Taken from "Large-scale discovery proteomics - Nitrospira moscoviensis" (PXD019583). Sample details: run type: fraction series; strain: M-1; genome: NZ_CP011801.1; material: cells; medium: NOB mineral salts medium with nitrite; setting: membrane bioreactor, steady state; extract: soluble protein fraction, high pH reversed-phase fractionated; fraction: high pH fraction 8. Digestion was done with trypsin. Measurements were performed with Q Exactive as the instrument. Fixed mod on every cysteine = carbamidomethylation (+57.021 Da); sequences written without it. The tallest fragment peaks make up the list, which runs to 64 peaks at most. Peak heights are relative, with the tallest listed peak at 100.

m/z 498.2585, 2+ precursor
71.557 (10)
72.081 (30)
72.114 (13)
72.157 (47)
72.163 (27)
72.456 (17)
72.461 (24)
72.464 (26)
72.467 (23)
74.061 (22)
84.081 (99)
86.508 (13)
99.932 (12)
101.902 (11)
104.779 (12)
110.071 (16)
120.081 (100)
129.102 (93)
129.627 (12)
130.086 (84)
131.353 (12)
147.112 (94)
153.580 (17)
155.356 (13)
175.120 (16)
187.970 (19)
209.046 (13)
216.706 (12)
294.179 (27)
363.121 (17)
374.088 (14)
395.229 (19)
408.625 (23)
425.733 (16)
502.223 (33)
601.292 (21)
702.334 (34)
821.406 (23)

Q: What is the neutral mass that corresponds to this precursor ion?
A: Take the m/z, subtract 1.00728, multiply what remains by 2, and you get 994.502 Da.

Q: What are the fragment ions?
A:
72.081 immonium V
74.061 immonium T
84.081 immonium K-NH3
120.081 immonium F
129.102 y1-H2O
130.086 y1-NH3
147.112 y1
294.179 y2
395.229 y3
502.223 b4
601.292 b5
702.334 b6

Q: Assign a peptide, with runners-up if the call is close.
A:
#1 SREEVTFK (99%)

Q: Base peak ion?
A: The signal at m/z 120.081 is annotated immonium F: the immonium ion of phenylalanine.

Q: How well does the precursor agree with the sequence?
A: Calc. m/z 498.2615, error -5.9 ppm.